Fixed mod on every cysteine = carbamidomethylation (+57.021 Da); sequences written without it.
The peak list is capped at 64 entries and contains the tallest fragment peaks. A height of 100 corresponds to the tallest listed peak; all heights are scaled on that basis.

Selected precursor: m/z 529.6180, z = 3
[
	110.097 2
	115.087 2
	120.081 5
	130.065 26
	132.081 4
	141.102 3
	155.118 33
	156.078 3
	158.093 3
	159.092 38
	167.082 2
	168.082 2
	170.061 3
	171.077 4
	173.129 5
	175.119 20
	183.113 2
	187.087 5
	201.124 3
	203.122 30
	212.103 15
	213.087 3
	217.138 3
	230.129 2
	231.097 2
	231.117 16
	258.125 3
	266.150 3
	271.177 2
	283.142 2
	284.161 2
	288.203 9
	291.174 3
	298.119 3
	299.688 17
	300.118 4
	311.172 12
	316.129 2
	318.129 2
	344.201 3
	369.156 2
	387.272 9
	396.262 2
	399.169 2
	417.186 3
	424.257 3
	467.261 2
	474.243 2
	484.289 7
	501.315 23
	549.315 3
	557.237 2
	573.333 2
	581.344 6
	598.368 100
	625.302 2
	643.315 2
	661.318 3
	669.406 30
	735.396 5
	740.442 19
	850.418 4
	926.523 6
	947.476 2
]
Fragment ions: y1 +R = 175.12 | y2 +L = 288.20 | y3 +V = 387.27 | y4 +N = 501.32 | y5 +P = 598.37 | y5++ = 299.69 | y6 +A = 669.41 | y7 +A = 740.44 | y8 +W = 926.52 | b2 +VM = 231.12 | b3 +I = 344.20 | b6 +STE = 661.32 | y1-NH3 = 158.09 | y2-NH3 = 271.18 | y4-NH3 = 484.29 | y5-NH3 = 581.34 | y5-NH3++ = 291.17 | b6-H2O = 643.32 | a2 = 203.12 | int IS-CO = 173.13 | int IS-H2O = 183.11 | int IS = 201.12 | int PN = 212.10 | int TE-H2O = 213.09 | int WA-CO = 230.13 | int TE = 231.10 | int WA = 258.13 | int APN = 283.14 | int EW-H2O = 298.12 | int STE-H2O = 300.12 | int PNV = 311.17 | int EW = 316.13 | int STE = 318.13 | int PNVL = 424.26 | W immonium = 159.09
Proposed peptide: VMISTEWAAPNVLR
Match probability: 0.99
Formula: C71H115N19O20S; Precursor error: +2.2 ppm; Explained intensity: 75%; Bond coverage: 10 of 13; Protein: Methanethiol oxidase (SELENBP1, Q13228); Residues: 198-211; Species: Homo sapiens; Observed mass: 1585.832 Da; Order not fixed by the main ion series: V1-M2, S4-E6

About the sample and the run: Sample species: Homo sapiens. The method of fragmentation was HCD.